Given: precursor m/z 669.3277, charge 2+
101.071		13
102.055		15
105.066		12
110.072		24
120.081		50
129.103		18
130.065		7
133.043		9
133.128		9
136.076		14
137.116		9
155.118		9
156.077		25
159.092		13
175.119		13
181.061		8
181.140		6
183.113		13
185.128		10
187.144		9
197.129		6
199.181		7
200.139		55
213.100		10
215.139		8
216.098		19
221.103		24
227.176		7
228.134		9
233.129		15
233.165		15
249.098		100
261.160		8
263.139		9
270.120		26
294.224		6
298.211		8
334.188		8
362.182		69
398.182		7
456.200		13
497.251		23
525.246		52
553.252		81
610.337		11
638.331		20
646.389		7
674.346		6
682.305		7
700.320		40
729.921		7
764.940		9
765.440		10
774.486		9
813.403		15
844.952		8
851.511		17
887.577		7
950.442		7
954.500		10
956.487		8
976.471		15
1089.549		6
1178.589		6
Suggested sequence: (-17.03)-QHLYIFPWGGH
Confidence in the match: 0.99
Molecular formula: C67H84N16O14 | Share of listed intensity explained: 62% | Cleavages seen: 9 of 10 | Protein: Schlafen family member 11 (SLFN11, Q7Z7L1) | Residues: 891-901 | Organism: Homo sapiens | Neutral mass: 1336.641 Da | Order not fixed by the main ion series: Q1-H2
Explained peaks:
101.071  imm(Q)
110.072  imm(H)
120.081  imm(F)
136.076  imm(Y)
156.077  y1
159.092  imm(W)
213.100  y2
221.103  a2
233.165  internal IF-CO
249.098  b2
261.160  internal IF
270.120  y3
334.188  a3
362.182  b3
398.182  internal PWGG
456.200  y4
497.251  a4
525.246  b4
553.252  y5
610.337  a5
638.331  b5
700.320  y6
813.403  y7
976.471  y8
1089.549  y9

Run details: The sample derives from Homo sapiens. Experimental condition: extract: whole proteome; method: triplex SILAC (light/medium/heavy), basic reversed-phase fractionation, Q Exactive; silac mix: light DMSO, medium lenalidomide 1 uM, heavy lenalidomide 10 uM; fraction: 04. Fragmented by HCD.